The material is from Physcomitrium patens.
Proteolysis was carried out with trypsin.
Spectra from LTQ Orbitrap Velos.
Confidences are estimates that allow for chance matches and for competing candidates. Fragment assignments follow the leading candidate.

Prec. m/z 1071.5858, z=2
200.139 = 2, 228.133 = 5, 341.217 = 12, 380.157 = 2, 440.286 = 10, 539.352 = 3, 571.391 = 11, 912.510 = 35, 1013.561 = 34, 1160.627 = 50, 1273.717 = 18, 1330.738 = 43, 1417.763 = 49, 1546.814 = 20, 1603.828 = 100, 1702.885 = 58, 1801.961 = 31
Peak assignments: 571.391 (y5), 912.510 (y8 +PED), 1013.561 (y9 +T), 1160.627 (y10 +F), 1273.717 (y11 +L), 1330.738 (y12 +G), 1417.763 (y13 +S), 1546.814 (y14 +E), 1603.828 (y15 +G), 1702.885 (y16 +V), 1801.961 (y17 +V), 228.133 (b2 +NI), 341.217 (b3 +I), 440.286 (b4 +V), 539.352 (b5 +V), 200.139 (a2)
Top hit: NIIVVGESGLFTPEDIALVR
Confidence in the match: 0.90
Modifications: none; Chemical formula: C97H160N24O30; Calculated mass: 2141.1732 Da; Precursor mass error: -7.5 ppm; Backbone bonds with an ion: 12 of 19; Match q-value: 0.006